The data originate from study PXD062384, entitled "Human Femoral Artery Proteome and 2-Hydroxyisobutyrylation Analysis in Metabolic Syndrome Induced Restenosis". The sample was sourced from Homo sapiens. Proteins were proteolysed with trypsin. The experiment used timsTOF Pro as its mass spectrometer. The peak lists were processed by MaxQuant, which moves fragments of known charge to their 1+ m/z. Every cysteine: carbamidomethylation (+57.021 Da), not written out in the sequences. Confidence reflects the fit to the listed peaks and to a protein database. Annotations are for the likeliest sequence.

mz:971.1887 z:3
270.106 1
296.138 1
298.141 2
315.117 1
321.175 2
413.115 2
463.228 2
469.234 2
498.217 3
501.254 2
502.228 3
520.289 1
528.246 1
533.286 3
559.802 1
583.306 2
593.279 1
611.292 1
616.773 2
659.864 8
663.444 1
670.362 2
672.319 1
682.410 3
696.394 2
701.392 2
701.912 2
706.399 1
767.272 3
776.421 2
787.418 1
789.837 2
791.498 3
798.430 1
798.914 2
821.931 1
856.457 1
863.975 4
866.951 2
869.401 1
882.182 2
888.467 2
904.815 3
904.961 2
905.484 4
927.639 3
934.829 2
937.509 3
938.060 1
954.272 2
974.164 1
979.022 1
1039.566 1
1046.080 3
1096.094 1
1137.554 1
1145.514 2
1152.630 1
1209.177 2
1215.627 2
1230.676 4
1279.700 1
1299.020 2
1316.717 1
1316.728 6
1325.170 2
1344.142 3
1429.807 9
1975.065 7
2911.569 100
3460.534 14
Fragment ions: 498.217 is b4, 533.286 is y5, 583.306 is a5, 593.279 is b5-H2O, 611.292 is b5, 670.362 is y6, 706.399 is b13-H2O++, 798.430 is y15++, 863.975 is b16++, 866.951 is y16++, 937.509 is y9, 979.022 is b18-H2O++, 1316.717 is b12, 1429.807 is b13, 1975.065 is b18, 2911.569 is parent
Suggested sequence: LSHCLLVTLAAHLPAEFTPAVHASLDK
Posterior probability: 0.90
Modifications: only the fixed ones; Elemental formula: C132H211N35O37S; Calculated monoisotopic mass: 2910.5426 Da; Precursor mass error: +0.6 ppm; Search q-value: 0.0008; Protein: Hemoglobin subunit alpha (HBA1, P69905); Taxon: Homo sapiens; Precursor neutral mass: 2910.544 Da; Peptide ends: one end was not made by the enzyme; Stretches of unproven order: L1-C4, L6-A11, P14-E16, F17-T18, P19-V21, A23-K27